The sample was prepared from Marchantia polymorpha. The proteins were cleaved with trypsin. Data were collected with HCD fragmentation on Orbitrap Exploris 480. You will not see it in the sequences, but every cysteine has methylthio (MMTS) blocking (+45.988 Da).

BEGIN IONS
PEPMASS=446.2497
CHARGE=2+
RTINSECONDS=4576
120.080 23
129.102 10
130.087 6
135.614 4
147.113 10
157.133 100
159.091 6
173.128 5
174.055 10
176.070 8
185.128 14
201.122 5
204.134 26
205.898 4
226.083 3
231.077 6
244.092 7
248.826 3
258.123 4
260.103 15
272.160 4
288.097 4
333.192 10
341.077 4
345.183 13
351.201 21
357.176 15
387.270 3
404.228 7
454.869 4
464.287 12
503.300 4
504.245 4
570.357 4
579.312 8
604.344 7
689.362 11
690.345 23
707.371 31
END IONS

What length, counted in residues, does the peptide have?
Residues: 8.

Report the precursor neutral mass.
Take the m/z, subtract 1.00728, multiply what remains by 2, and you get 890.485 Da.

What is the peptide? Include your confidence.
AIQDLFGK
Match probability: 0.99

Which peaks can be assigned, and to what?
y1 147.113; y2 204.134; y3 351.201; y4 464.287; y5 579.312; y6 707.371; b2 185.128; y1-H2O 129.102; y1-NH3 130.087; y3-H2O 333.192; y6-H2O 689.362; y6-NH3 690.345; y6-H2O++ 345.183; a2 157.133; internal-QD 244.092; internal-IQD 357.176; internal-QDLF 504.245; immonium F 120.080

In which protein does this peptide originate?
Uncharacterized protein (AXG93_4280s1090, A0A176WLM3), residues 116 to 123 (not unique: other genes encoding it, 1).